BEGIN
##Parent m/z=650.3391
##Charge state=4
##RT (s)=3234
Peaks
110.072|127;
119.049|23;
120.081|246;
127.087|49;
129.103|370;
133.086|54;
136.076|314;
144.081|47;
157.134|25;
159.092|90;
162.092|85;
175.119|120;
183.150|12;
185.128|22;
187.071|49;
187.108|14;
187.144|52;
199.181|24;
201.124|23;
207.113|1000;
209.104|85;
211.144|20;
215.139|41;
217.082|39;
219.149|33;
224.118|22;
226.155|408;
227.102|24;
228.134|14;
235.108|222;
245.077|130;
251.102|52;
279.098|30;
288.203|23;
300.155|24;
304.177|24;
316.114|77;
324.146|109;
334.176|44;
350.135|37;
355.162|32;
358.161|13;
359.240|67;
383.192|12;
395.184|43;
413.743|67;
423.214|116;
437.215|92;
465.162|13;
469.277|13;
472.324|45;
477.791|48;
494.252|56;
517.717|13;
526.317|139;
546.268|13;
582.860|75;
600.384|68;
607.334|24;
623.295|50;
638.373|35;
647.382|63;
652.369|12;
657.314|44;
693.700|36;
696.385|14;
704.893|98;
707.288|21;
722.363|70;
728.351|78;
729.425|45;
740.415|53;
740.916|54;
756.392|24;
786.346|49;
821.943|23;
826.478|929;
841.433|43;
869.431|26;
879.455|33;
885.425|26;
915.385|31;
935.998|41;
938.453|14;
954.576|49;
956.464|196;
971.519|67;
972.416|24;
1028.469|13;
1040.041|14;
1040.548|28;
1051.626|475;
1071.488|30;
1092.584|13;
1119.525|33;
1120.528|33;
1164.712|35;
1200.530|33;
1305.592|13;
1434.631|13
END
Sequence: SFVWHALDYADELPKPEQLAIR
Confidence: 99%
Modifications: none | Chemical formula: C121H180N30O34 | Matched intensity: 83% | Bond coverage: 20 of 21 | Protein's organism: Homo sapiens | Neutral mass: 2597.327 Da | Residues the ladder does not order: S1-F2
Matched peaks: imm. H at 110.072 | imm. F at 120.081 | imm. Y at 136.076 | internal-AL-CO at 157.134 | imm. W at 159.092 | y1+ at 175.119 | internal-LP-CO at 183.150 | internal-AL at 185.128 | internal-AD at 187.071 | a2+ at 207.113 | internal-HA at 209.104 | internal-LP at 211.144 | internal-DE-CO at 217.082 | internal-PK at 226.155 | internal-PE at 227.102 | b2+ at 235.108 | internal-DE at 245.077 | internal-DY-CO at 251.102 | internal-DY at 279.098 | y2+ at 288.203 | internal-ALD at 300.155 | internal-ADE at 316.114 | internal-WH at 324.146 | b3+ at 334.176 | internal-DYA at 350.135 | internal-PEQ at 355.162 | internal-DEL at 358.161 | y3+ at 359.240 | internal-WHA at 395.184 | y7++ at 413.743 | internal-VWH at 423.214 | internal-HALD at 437.215 | internal-DYAD at 465.162 | y8-NH3++ at 469.277 | y4+ at 472.324 | y8++ at 477.791 | internal-VWHA at 494.252 | y9++ at 526.317 | y10++ at 582.860 | y5+ at 600.384 | y11-H2O++ at 638.373 | y11++ at 647.382 | internal-PEQLAI at 652.369 | b5+ at 657.314 | y18+++ at 693.700 | y12-NH3++ at 696.385 | y12++ at 704.893 | b6+ at 728.351 | y6+ at 729.425 | y13++ at 740.415 | y13++ 13C at 740.916 | y14++ at 821.943 | y7+ at 826.478 | b7+ at 841.433 | y15++ at 879.455 | y16++ at 935.998 | b8-H2O+ at 938.453 | y8+ at 954.576 | b8+ at 956.464 | y17++ at 971.519 | y18++ at 1040.041 | y18++ 13C at 1040.548 | y9+ at 1051.626 | b9+ at 1119.525 | b9+ 13C at 1120.528 | y10+ at 1164.712 | b11+ at 1305.592 | b12+ at 1434.631

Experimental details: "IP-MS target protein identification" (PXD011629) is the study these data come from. The sample: material: SDS-PAGE gel band of immunoprecipitate; treatment: immunoprecipitation with monoclonal antibody; extract: antibody pull-down, in-gel digest. For digestion, trypsin was used. Fragmentation technique: HCD.